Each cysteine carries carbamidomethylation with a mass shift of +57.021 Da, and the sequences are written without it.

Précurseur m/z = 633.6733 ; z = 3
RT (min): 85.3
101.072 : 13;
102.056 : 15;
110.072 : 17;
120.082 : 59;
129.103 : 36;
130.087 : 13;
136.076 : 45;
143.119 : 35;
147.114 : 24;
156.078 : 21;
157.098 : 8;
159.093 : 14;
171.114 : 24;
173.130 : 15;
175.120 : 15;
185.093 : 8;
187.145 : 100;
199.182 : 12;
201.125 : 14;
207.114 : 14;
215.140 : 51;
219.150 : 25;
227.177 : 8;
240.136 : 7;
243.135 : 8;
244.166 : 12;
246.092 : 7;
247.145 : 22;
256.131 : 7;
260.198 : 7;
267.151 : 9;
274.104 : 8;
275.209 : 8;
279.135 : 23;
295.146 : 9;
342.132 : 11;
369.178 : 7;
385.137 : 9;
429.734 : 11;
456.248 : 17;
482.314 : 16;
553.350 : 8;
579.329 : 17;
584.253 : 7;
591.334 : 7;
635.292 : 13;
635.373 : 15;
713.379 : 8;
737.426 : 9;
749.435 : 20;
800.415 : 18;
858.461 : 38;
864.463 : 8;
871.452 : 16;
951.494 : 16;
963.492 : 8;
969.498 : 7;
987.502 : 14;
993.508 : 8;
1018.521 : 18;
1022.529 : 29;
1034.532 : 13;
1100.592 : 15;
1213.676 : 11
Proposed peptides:
1) VAEDGTILLEPEDIEKK (confidence 0.99)
Modifications: none | Error: +5.1 ppm | Bonds covered: 7 of 16 | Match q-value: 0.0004 | Species: Candida albicans | Precursor neutral mass: 1897.998 Da | Order not shown by the fragments: V1-A2, E3-I7, P11-E15
Identified fragments:
y1 147.114
y2 275.209
y7 858.461
y7^2 429.734
y8 987.502
y9 1100.592
y10 1213.676
b2 171.114
y1-18 129.103
y1-17 130.087
y8-18 969.498
a2 143.119
imm E 102.056

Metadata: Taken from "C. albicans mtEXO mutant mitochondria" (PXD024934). Organism(s): Candida albicans. The sample: material: isolated mitochondria; extract: FASP trypsin digest. Cleaved with trypsin. Setup: LTQ Orbitrap Elite, HCD.